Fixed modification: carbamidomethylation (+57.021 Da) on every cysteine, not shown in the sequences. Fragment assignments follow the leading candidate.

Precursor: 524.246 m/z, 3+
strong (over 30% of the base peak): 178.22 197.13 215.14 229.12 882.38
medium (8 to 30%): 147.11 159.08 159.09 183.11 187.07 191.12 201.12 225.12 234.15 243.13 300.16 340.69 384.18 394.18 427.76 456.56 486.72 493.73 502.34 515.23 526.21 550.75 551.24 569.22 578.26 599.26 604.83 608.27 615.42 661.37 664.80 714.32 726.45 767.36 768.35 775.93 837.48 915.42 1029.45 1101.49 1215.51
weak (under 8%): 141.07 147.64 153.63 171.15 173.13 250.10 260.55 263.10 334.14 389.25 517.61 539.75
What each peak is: 147.11 [y1] | 234.15 [y2] | 394.18 [y3] | 767.36 [y5] | 384.18 [y5++] | 882.38 [y6] | 1029.45 [y7] | 515.23 [y7++] | 550.75 [y8++] | 1215.51 [y9] | 608.27 [y9++] | 664.80 [y10++] | 243.13 [b2] | 599.26 [y9-H2O++] | 225.12 [b2-H2O] | 215.14 [a2] | 300.16 [internal-LDA]
Top candidate: EILDAFDK[+114.0429]MCSK - 0.98
Mods: a diglycine remnant of ubiquitin on K8
Elemental formula: C66H107N17O23S2
Share of listed intensity explained: 38%
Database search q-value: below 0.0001
Protein match: Prosaposin (PSAP, P07602)
Protein positions: 337-348
Precursor neutral mass: 1569.716 Da

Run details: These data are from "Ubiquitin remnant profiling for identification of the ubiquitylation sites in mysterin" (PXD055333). The material is from Homo sapiens. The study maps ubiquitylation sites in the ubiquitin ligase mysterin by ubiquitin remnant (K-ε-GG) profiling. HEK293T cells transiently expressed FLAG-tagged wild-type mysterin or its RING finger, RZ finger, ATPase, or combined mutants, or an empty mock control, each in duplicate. The peptides result from digestion with trypsin. The instrument in this experiment was Orbitrap Fusion Lumos; ions were fragmented by HCD.